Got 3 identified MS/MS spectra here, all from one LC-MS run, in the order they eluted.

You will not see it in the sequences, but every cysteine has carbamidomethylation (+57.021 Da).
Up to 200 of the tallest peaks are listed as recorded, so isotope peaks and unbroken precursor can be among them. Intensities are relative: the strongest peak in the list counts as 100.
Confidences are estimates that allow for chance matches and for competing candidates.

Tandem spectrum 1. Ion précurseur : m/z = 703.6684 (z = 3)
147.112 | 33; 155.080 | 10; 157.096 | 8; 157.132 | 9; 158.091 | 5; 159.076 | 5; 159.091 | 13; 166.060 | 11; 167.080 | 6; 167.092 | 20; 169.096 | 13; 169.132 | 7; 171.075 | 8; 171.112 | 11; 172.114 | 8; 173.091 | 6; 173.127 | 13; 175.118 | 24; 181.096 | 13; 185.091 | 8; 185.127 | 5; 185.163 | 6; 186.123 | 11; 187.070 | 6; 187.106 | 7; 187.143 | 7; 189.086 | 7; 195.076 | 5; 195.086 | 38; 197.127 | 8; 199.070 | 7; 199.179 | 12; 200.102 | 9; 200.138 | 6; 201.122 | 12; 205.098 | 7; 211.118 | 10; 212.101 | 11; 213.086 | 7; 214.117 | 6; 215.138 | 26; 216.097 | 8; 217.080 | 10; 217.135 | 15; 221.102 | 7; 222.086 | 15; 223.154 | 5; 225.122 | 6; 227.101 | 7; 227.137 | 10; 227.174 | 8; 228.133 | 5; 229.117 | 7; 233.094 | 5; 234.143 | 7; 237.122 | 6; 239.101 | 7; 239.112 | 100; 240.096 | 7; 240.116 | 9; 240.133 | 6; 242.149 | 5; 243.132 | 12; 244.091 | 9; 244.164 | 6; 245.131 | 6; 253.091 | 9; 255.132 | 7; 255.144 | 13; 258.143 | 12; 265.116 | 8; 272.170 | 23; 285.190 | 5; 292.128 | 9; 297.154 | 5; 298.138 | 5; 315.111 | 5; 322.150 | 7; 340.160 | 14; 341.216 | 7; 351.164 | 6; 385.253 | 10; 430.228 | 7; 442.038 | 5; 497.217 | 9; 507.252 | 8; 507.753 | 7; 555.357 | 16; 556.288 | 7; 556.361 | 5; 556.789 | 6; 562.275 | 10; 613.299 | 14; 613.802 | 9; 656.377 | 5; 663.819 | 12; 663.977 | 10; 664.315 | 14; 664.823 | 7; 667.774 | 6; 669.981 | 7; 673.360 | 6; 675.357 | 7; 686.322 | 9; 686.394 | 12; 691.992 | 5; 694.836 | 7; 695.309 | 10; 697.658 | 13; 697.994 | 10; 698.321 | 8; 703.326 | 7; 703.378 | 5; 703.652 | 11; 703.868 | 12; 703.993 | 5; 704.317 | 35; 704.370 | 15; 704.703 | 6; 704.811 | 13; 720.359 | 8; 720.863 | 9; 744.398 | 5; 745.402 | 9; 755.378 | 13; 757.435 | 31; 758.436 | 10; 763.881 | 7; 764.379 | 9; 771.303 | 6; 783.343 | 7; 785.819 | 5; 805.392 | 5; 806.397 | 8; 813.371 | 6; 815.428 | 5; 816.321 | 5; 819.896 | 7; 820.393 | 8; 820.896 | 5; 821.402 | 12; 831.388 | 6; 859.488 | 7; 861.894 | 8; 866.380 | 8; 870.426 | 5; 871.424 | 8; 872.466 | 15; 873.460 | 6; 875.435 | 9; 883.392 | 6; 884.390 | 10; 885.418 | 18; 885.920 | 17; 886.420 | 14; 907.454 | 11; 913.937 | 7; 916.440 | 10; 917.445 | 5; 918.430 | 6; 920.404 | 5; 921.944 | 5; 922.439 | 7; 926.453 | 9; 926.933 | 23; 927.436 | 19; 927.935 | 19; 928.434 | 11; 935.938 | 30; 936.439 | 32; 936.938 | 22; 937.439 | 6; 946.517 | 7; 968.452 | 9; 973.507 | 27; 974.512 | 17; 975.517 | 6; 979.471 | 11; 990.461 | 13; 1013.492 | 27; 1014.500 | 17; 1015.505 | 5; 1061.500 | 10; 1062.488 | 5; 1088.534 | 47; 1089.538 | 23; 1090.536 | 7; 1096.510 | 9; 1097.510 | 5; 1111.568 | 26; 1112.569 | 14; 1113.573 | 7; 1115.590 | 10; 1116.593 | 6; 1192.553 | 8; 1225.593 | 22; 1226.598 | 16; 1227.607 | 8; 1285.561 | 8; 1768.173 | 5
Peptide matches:
* THTMEGNLHDTDAMGIIPR (99%)
Neutral mass: 2107.983 Da
Fragment assignments:
y1: 175.118
y2: 272.170
y3: 385.253
y5: 555.357
y6: 686.394
y7: 757.435
y8: 872.466
y9: 973.507
y10: 1088.534
y11: 1225.593
y11²⁺: 613.299
y14²⁺: 755.378
y15²⁺: 819.896
y16²⁺: 885.418
y17²⁺: 935.938
y18³⁺: 669.981
b2: 239.112
b3: 340.160
b7: 771.303
b8: 884.390
y1-NH3: 158.091
y2-NH3: 255.144
y17-H2O²⁺: 926.933
b2-H2O: 221.102
b3-H2O: 322.150
b4-H2O²⁺: 227.101
b8-H2O: 866.380
b12-H2O²⁺: 667.774
a2: 211.118
prec-H2O³⁺: 697.658
b2 13C: 240.116
y5 13C: 556.361
y11²⁺ 13C: 613.802
prec-H2O³⁺ 13C: 697.994
y7 13C: 758.436
y15²⁺ 13C: 820.393
y15²⁺ 13C2: 820.896
y16²⁺ 13C: 885.920
y16²⁺ 13C2: 886.420
y17-H2O²⁺ 13C: 927.436
y17-H2O²⁺ 13C2: 927.935
y17-H2O²⁺ 13C3: 928.434
y17²⁺ 13C: 936.439
y17²⁺ 13C2: 936.938
y17²⁺ 13C3: 937.439
y9 13C: 974.512
y9 13C2: 975.517
y10 13C: 1089.538
y10 13C2: 1090.536
y11 13C: 1226.598
y11 13C2: 1227.607

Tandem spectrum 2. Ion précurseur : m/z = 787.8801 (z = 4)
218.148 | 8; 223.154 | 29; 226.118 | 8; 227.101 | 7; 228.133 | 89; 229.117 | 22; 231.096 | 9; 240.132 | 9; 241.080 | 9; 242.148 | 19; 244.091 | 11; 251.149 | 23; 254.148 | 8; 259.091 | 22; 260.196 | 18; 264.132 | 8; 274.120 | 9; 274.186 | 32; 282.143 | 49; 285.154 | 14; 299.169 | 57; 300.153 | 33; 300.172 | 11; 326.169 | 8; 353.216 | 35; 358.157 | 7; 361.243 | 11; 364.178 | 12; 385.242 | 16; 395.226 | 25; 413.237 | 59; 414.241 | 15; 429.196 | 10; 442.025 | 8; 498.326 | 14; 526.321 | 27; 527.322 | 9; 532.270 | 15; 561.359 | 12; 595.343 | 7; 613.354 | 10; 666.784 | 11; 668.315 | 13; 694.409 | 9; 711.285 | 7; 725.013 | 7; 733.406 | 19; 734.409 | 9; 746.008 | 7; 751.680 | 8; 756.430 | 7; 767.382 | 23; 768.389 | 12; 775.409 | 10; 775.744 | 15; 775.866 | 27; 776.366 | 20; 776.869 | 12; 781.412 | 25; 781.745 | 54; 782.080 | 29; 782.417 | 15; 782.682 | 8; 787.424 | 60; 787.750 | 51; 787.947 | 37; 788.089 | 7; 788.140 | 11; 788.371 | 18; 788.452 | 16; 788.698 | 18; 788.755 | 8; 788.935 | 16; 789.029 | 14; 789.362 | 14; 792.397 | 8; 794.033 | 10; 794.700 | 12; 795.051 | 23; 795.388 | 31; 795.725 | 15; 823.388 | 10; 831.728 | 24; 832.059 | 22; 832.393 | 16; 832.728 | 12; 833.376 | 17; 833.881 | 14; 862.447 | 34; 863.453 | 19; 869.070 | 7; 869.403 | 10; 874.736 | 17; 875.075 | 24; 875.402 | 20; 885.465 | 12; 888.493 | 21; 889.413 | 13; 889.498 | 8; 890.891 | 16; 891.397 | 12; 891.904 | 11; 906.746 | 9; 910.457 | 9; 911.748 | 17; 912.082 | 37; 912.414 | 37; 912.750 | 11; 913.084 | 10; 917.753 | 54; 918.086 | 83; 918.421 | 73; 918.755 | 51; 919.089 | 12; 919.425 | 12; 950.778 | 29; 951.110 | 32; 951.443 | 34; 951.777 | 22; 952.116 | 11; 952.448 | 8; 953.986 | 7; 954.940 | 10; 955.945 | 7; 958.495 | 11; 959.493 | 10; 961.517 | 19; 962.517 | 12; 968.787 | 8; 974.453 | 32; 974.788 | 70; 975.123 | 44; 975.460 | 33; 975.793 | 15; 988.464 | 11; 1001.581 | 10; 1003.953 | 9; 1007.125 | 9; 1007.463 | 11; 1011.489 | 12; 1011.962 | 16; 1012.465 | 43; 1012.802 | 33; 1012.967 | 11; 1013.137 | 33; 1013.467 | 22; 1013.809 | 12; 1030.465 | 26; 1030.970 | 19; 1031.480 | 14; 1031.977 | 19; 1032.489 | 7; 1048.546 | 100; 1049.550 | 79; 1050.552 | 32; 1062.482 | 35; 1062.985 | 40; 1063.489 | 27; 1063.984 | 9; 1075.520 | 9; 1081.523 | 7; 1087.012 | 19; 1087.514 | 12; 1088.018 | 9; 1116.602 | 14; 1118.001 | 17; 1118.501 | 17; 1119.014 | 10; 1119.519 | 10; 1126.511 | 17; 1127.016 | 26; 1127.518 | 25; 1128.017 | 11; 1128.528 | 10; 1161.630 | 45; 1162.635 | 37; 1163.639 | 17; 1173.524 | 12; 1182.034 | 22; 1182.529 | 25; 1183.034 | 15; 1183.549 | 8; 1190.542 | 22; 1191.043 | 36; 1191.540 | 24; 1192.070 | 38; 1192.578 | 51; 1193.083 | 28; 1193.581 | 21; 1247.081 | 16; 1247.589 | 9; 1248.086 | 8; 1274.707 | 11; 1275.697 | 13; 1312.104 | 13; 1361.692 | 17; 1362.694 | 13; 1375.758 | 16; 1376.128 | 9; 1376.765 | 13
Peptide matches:
* INAVEEIQQTNKDDFWSQAQRDEEVR (99%)
Neutral mass: 3147.491 Da
Fragment assignments:
y2: 274.186
y4: 532.270
y12²⁺: 775.866
y13²⁺: 833.376
y14²⁺: 890.891
y15²⁺: 954.940
y16²⁺: 1011.962
y17²⁺: 1062.482
y18²⁺: 1126.511
y19²⁺: 1190.542
y19³⁺: 794.033
y20²⁺: 1247.081
y20³⁺: 831.728
y21³⁺: 874.736
y22²⁺: 1376.128
y22³⁺: 917.753
y23³⁺: 950.778
y24³⁺: 974.453
y25³⁺: 1012.465
b2: 228.133
b3: 299.169
y18-NH3²⁺: 1118.001
y19-NH3²⁺: 1182.034
b3-NH3: 282.143
int. NAV: 285.154
int. AVE: 300.153
int. VEE: 358.157
int. AVEE: 429.196
b3 13C: 300.172
y12²⁺ 13C: 776.366
y12²⁺ 13C2: 776.869
y20³⁺ 13C: 832.059
y20³⁺ 13C2: 832.393
y20³⁺ 13C3: 832.728
y13²⁺ 13C: 833.881
y21³⁺ 13C: 875.075
y21³⁺ 13C2: 875.402
y14²⁺ 13C: 891.397
y14²⁺ 13C2: 891.904
y22³⁺ 13C: 918.086
y22³⁺ 13C2: 918.421
y22³⁺ 13C3: 918.755
y23³⁺ 13C: 951.110
y23³⁺ 13C2: 951.443
y23³⁺ 13C3: 951.777
y24³⁺ 13C: 974.788
y24³⁺ 13C2: 975.123
y24³⁺ 13C3: 975.460
y25³⁺ 13C: 1012.802
y25³⁺ 13C2: 1013.137
y25³⁺ 13C3: 1013.467
y17²⁺ 13C: 1062.985
y17²⁺ 13C2: 1063.489
y17²⁺ 13C3: 1063.984
y18-NH3²⁺ 13C: 1118.501
y18²⁺ 13C: 1127.016
y18²⁺ 13C2: 1127.518
y18²⁺ 13C3: 1128.017
y19-NH3²⁺ 13C: 1182.529
y19-NH3²⁺ 13C2: 1183.034
y19²⁺ 13C: 1191.043
y19²⁺ 13C2: 1191.540
y20²⁺ 13C: 1247.589
y20²⁺ 13C2: 1248.086

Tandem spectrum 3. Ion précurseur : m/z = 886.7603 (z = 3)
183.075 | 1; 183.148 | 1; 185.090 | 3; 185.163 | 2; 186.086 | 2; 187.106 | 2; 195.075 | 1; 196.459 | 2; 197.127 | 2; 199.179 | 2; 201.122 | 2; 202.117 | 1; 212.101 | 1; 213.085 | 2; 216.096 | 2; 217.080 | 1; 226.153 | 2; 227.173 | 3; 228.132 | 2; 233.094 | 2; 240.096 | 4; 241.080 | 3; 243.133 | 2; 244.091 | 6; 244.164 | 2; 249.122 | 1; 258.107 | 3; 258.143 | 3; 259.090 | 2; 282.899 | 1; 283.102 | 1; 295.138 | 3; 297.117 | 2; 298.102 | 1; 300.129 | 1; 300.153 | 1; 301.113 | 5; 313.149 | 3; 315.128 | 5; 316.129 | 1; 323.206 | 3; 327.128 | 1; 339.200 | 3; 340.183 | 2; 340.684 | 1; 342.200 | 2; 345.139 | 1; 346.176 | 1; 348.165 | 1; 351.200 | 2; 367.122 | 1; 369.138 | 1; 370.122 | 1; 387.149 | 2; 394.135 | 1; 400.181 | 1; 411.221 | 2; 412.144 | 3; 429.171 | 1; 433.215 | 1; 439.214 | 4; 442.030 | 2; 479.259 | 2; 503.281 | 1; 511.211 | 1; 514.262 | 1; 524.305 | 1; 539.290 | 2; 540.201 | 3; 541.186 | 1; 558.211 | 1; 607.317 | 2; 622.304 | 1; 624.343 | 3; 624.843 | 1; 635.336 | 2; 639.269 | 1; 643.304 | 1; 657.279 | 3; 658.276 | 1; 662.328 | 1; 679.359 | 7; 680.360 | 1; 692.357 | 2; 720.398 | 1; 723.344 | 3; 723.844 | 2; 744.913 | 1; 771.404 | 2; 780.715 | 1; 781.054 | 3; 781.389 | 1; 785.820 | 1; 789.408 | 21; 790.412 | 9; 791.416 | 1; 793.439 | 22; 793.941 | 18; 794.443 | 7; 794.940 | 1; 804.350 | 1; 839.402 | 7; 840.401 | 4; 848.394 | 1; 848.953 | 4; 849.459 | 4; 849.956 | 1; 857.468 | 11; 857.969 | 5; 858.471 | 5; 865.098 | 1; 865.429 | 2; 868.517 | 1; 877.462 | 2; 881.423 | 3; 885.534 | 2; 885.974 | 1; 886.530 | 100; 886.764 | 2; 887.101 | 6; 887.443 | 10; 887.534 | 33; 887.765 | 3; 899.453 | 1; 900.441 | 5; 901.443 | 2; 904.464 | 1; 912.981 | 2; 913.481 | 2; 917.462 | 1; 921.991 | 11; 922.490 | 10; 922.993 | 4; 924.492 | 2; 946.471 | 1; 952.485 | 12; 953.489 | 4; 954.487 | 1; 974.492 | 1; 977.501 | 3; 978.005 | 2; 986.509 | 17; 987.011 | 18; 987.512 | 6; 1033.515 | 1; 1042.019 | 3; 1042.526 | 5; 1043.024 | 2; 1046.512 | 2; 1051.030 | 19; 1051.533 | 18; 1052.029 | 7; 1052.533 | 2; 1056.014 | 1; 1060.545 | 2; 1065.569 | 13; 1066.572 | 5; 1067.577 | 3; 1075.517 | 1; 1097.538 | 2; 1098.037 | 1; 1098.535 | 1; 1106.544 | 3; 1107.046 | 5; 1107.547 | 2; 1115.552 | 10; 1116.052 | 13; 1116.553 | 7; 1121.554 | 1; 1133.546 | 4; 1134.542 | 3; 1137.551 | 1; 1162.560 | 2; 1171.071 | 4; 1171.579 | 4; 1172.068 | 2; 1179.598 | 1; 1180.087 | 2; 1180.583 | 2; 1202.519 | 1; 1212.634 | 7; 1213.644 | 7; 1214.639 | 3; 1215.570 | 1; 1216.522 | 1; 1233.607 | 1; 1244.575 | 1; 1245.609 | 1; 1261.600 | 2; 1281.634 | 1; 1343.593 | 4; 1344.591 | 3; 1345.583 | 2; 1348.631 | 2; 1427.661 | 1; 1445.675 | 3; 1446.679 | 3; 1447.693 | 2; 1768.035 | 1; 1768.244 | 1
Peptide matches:
* GAGDQEEEEQPLQAVLVADSFNRR (90%)
Neutral mass: 2657.259 Da
Fragment assignments:
y5: 679.359
y5²⁺: 340.183
y7²⁺: 433.215
y9²⁺: 539.290
y11²⁺: 624.343
y13²⁺: 744.913
y14²⁺: 793.439
y15²⁺: 857.468
y16²⁺: 921.991
y17²⁺: 986.509
y18²⁺: 1051.030
y19²⁺: 1115.552
b3: 186.086
b4: 301.113
b5: 429.171
b6: 558.211
y5-NH3: 662.328
y7-NH3: 848.394
y8-H2O: 946.471
y9-NH3: 1060.545
y15-NH3²⁺: 848.953
y16-H2O²⁺: 912.981
y17-H2O²⁺: 977.501
y18-H2O²⁺: 1042.019
y18-NH3²⁺: 1042.526
y19-H2O²⁺: 1106.544
y20-NH3²⁺: 1171.071
b4-H2O: 283.102
b5-NH3: 412.144
b6-H2O: 540.201
b6-NH3: 541.186
prec³⁺: 886.764
int. DQ-CO: 216.096
int. QE-H2O: 240.096
int. EE-H2O: 241.080
int. DQ: 244.091
int. QE: 258.107
int. EE: 259.090
int. QPL: 339.200
int. QEE-H2O: 369.138
int. QEE: 387.149
y5²⁺ 13C: 340.684
y11²⁺ 13C: 624.843
y5 13C: 680.360
y14²⁺ 13C: 793.941
y14²⁺ 13C2: 794.443
y14²⁺ 13C3: 794.940
y15-NH3²⁺ 13C: 849.459
y15-NH3²⁺ 13C2: 849.956
y15²⁺ 13C: 857.969
y15²⁺ 13C2: 858.471
prec³⁺ 13C: 887.101
prec³⁺ 13C2: 887.443
y16-H2O²⁺ 13C: 913.481
y16²⁺ 13C: 922.490
y16²⁺ 13C2: 922.993
y17-H2O²⁺ 13C: 978.005
y17²⁺ 13C: 987.011
y17²⁺ 13C2: 987.512
y18-NH3²⁺ 13C: 1043.024
y18²⁺ 13C: 1051.533
y18²⁺ 13C2: 1052.029
y18²⁺ 13C3: 1052.533
y19-H2O²⁺ 13C: 1107.046
y19-H2O²⁺ 13C2: 1107.547
y19²⁺ 13C: 1116.052
y19²⁺ 13C2: 1116.553
y20-NH3²⁺ 13C: 1171.579
Probable second peptide in the scan: TMILQHDIIFPSQSEQPGPVYEK, 3+, precursor 886.44. Ions: b2 233.094, b3 346.176, y3 439.214, y5 635.336, y6 692.357, y7 789.408, b7 839.402, y8 917.462, b8 952.485, y9 1046.512, b9 1065.569, y10 1133.546, b10 1212.634, y11 1261.600, y12 1348.631, y13 1445.675

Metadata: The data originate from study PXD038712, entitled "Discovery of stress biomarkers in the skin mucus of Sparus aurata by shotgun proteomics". Sample from Sparus aurata. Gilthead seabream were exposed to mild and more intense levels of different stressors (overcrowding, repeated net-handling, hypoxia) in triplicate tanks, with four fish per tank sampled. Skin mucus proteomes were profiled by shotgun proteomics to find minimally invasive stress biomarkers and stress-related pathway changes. Conditions of this sample: material: skin mucus; treatment: hypoxia. Digestion was done with trypsin. Instrument = Q Exactive.